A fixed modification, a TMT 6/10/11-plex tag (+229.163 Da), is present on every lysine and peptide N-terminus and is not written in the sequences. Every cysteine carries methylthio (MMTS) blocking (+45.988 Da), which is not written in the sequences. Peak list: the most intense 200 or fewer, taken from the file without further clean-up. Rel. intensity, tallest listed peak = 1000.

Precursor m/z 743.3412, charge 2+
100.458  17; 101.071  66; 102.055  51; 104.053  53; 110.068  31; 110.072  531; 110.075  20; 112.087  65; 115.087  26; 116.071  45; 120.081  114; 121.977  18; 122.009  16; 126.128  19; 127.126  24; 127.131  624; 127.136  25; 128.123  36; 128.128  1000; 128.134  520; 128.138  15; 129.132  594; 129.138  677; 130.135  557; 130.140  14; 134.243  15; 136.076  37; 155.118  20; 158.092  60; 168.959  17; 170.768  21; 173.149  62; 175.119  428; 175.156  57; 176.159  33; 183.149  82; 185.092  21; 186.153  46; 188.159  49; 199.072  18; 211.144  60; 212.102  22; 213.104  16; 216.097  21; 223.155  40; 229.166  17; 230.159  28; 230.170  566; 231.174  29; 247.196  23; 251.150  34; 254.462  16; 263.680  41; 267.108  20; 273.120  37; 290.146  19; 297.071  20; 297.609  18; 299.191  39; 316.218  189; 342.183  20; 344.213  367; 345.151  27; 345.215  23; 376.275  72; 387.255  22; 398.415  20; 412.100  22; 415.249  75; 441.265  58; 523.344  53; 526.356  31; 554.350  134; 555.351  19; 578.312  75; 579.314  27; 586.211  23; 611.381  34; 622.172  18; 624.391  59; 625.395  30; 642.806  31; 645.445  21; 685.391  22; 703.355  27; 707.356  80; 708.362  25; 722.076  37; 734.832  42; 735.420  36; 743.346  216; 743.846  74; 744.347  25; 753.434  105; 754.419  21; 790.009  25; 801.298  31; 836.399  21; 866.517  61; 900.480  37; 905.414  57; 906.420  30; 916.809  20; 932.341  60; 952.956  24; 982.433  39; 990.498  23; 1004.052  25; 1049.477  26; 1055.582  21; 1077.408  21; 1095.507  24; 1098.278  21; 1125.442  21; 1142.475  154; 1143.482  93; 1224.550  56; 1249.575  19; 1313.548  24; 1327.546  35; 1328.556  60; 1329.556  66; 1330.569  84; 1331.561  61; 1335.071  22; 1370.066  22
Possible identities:
1. NPIMSQCFDR (high)
Explained intensity: 68% | From protein: Myosin IC (MYO1C, A0A5F9DIY4) | Protein's organism: Oryctolagus cuniculus | Precursor neutral mass: 1484.668 Da | Order not shown by the fragments: S5-Q6
Fragment ions:
  101.071 imm. Q
  104.053 imm. M
  112.087 imm. R-NH3
  120.081 imm. F
  126.128 reporter
  127.126 reporter
  127.131 reporter
  127.136 reporter
  128.123 reporter
  128.128 reporter
  128.134 reporter
  128.138 reporter
  129.132 reporter
  129.138 reporter
  130.135 reporter
  130.140 reporter
  158.092 y1-NH3
  175.119 y1
  230.170 tag ion
  231.174 tag ion+i
  273.120 y2-NH3
  290.146 y2
  316.218 a1
  342.183 int. PIM
  344.213 b1
  345.215 b1+i
  412.100 int. CFD
  441.265 b2
  526.356 a3
  554.350 b3
  555.351 b3+i
  586.211 y4
  685.391 b4
  734.832 prec-NH3^2
  743.346 prec^2
  743.846 prec^2+i
  744.347 prec^2+2i
  801.298 y6
  900.480 b6
  932.341 y7
  1049.477 b7
  1125.442 y9-NH3
  1142.475 y9
  1143.482 y9+i

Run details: The biological material was derived from Oryctolagus cuniculus. The study tests whether microflow LC-MS/MS can replace nanoflow LC-MS/MS for deep TMT-based proteomics, applied to rabbit left ventricular myocardium from severe daunorubicin-induced cardiomyopathy. Three daunorubicin-treated and three saline control rabbits were TMT-labelled, pooled, and analysed after 1D or 2D (high-pH fractionation) separation. Recorded for this sample: strain: New Zealand White; material: left ventricular myocardium; tmt channels: daunorubicin-treated and saline control, 3 animals each. Digestion: trypsin. MS/MS on Q Exactive, fragmentation by HCD.